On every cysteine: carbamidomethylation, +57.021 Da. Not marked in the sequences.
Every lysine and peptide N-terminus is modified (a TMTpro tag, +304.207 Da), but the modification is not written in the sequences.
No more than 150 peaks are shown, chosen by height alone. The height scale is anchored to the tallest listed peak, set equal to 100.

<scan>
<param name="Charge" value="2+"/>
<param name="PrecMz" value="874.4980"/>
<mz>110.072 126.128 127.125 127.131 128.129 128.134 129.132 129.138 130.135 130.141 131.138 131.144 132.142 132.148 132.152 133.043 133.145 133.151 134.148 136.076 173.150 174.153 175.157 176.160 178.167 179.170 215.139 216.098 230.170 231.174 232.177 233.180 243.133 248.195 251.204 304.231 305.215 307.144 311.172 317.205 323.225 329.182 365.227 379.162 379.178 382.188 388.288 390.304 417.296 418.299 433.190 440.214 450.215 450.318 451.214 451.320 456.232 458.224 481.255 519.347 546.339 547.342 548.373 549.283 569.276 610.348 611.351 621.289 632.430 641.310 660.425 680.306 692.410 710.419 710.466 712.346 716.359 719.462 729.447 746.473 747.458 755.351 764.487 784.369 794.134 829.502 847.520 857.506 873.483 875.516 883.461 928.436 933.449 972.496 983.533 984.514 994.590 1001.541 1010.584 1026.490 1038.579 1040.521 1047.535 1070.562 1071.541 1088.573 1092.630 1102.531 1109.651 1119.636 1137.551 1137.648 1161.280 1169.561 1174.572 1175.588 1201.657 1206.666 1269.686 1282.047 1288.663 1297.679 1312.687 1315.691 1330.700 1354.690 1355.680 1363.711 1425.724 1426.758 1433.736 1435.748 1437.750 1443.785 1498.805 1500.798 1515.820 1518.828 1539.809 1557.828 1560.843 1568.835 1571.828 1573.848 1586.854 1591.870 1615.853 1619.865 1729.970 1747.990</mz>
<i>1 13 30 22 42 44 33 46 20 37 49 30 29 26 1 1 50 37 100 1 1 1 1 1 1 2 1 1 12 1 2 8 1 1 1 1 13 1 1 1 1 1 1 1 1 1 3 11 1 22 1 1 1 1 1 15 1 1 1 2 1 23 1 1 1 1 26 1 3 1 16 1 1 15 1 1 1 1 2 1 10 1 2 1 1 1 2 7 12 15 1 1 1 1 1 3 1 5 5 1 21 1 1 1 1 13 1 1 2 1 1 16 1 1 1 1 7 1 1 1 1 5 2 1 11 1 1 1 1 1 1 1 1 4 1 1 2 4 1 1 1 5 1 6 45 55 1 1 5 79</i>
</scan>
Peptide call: IELSQYVCK 0.99
Mods: only the fixed ones
Error: -1.2 ppm
Explained intensity: 80%
Bonds covered: 7 of 8
Taxon: Python bivittatus
Observed mass: 1746.981 Da
Termini: one end was not made by the enzyme
Residues whose order the peaks leave open: Q5-Y6
Fragment annotation:
451.32 y1+
611.35 y2+
710.42 y3+
1001.54 y5+
1088.57 y6+
1201.66 y7+
1330.70 y8+
418.30 b1+
547.34 b2+
660.43 b3+
747.46 b4+
1038.58 b6+
1137.65 b7+
1297.68 b8+
692.41 y3-H2O+
984.51 y5-NH3+
1070.56 y6-H2O+
1071.54 y6-NH3+
1312.69 y8-H2O+
729.45 b4-H2O+
857.51 b5-H2O+
1119.64 b7-H2O+
390.30 a1+
519.35 a2+
632.43 a3+
719.46 a4+
1010.58 a6+
1109.65 a7+
1269.69 a8+
1747.99 p+
215.14 internal EL-CO
216.10 internal SQ
243.13 internal EL
311.17 internal LSQ-H2O
329.18 internal LSQ
379.16 internal SQY
458.22 internal ELSQ
133.04 immonium C(cam)
136.08 immonium Y
305.22 cleaved tag
126.13 reporter ion
127.13 reporter ion
127.13 reporter ion
128.13 reporter ion
128.13 reporter ion
129.13 reporter ion
129.14 reporter ion
130.14 reporter ion
130.14 reporter ion
131.14 reporter ion
131.14 reporter ion
132.14 reporter ion
132.15 reporter ion
132.15 reporter ion
133.15 reporter ion
133.15 reporter ion
134.15 reporter ion

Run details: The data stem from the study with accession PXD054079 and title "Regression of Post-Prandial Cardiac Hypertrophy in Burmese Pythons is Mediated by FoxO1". The sample under study is from Python bivittatus. Sample conditions: material: heart ventricle tissue; mixed: pooled feeding timepoints (TMT multiplex). The protein sample was treated with trypsin for digestion. Recorded on Q Exactive HF-X. Note that fragments of known charge are reported as if singly charged.